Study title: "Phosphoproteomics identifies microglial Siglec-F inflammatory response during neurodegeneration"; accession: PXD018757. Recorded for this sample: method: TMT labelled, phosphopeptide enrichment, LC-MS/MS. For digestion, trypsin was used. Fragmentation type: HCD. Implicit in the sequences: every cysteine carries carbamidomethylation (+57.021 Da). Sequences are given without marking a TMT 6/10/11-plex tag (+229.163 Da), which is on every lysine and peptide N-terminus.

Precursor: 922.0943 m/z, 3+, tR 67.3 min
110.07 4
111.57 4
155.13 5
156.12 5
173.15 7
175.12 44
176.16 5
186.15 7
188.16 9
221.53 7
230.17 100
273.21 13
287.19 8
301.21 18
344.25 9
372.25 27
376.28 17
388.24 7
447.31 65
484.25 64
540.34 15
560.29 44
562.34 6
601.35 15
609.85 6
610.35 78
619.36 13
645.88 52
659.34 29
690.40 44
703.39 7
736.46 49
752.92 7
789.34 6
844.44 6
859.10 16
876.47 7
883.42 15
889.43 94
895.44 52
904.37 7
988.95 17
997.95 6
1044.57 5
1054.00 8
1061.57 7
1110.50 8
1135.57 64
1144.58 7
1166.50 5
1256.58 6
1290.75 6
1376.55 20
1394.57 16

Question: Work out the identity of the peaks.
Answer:
376.28 y1+
447.31 y2+
562.34 y3+
690.40 y5+
876.47 y7+
1290.75 y9+
645.88 y9++
703.39 y10++
752.92 y11++
287.19 b1+
388.24 b2+
560.29 b4+
1054.00 y16-H3PO4++
789.34 b6-H3PO4+
904.37 b7-H3PO4+
1376.55 b11-H3PO4+
988.95 b15-H3PO4++
1110.50 b18-H3PO4++
889.43 precursor-H3PO4+++
601.35 int. DGKA
230.17 tag ion

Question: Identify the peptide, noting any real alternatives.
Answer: GTGDCS[Phospho]DEEVDGKADGADAK 0.95